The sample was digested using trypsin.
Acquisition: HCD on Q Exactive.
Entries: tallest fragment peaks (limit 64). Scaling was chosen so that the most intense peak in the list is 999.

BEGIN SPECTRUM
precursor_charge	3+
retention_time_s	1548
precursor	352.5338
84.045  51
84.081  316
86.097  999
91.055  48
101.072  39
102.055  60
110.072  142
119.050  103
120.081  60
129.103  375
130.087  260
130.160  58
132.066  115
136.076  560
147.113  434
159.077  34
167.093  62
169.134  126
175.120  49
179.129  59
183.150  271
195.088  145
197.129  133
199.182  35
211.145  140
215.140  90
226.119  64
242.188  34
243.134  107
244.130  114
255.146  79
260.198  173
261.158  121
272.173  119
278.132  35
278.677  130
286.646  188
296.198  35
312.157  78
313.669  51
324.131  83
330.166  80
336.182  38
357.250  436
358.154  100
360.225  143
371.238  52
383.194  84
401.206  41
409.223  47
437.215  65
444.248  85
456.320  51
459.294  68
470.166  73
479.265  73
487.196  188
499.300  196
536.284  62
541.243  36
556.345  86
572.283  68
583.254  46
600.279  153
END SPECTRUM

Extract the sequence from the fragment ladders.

Precursor m/z 352.5338 at 3+ works out to 1054.580 Da neutral mass.

The y series is read from the C-terminus and starts from water plus a proton (19.018):
y1 147.113: +128.095 = K
y2 260.198: +113.085 = L/I
y3 357.250: +97.052 = P
y4 456.320: +99.070 = V
How far from the last y ion to MH+? 599.27 = a gap of unknown composition

b ladder (N-terminus first), start = proton (1.007):
b ion 358.154: +357.147 = a gap of unknown composition
b ion 487.196: +129.042 = E
b ion 600.279: +113.083 = L/I

These steps get as far as <357.147>ELVPLK, leaving the gaps open. Each L may be isoleucine.

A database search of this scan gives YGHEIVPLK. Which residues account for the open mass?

- YGH: calculated 357.144, observed 357.147
The whole peptide comes to 1054.581 Da, against 1054.580 measured.

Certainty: 99%
Peak labels: y1 (147.113), y2 (260.198), y3 (357.250), y3++ (179.129), y4 (456.320), b3 (358.154), b4 (487.196), b5 (600.279), y1-H2O (129.103), y1-NH3 (130.087), y2-H2O (242.188), a5 (572.283), internal-GH-CO (167.093), internal-VP-CO (169.134), internal-PL-CO (183.150), internal-GH (195.088), internal-VP (197.129), internal-PL (211.145), internal-EI-CO (215.140), internal-EI (243.134), internal-GHE (324.131), internal-GHEI (437.215), internal-HEIV (479.265), imm. E-H2O (84.045), imm. K-NH3 (84.081), imm. L/I (86.097), imm. E (102.055), imm. H (110.072), imm. Y (136.076)